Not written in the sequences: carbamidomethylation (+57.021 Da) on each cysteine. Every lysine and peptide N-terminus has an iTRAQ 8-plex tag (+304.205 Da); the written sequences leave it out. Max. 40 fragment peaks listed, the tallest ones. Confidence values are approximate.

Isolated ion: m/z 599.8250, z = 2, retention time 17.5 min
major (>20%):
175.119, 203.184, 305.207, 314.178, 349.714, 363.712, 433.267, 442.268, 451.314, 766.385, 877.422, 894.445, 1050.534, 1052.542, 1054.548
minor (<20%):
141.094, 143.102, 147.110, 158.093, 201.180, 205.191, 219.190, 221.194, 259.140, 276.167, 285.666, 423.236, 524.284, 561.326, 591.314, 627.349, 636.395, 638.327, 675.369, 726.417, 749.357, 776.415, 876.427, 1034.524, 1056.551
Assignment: QQNTFTR
Posterior probability: 0.99
Not ruled out: n/a
Modified residues: only the fixed ones; Error: -4.5 ppm; Share of listed intensity explained: 30%; Backbone bonds with an ion: 6 of 6; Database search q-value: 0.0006; Taxon: Sus scrofa; Specificity: one end was not made by the enzyme; Order not shown by the fragments: none
Annotated peaks: y1-NH3 = 158.093, y1 = 175.119, y2-NH3 = 259.140, y2 = 276.167, y3 = 423.236, b1 = 433.267, y4 = 524.284, b2 = 561.326, prec-NH3++ = 591.314, y5 = 638.327, b3 = 675.369, y6-NH3 = 749.357, y6 = 766.385, b4 = 776.415

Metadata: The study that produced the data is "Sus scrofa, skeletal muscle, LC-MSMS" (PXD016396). This sample is of Sus scrofa domesticus origin. Conditions of this sample: run type: fraction series; strain: Duroc x Landrace x Large White crossbred; material: longissimus dorsi skeletal muscle; multiplexed diets: control (1.31% lysine), lysine deficiency (0.83% lysine), lysine rescue, pooled reference; fraction: 14. For digestion, trypsin was used. Peptides were fragmented with HCD and the spectra were recorded on Orbitrap Fusion.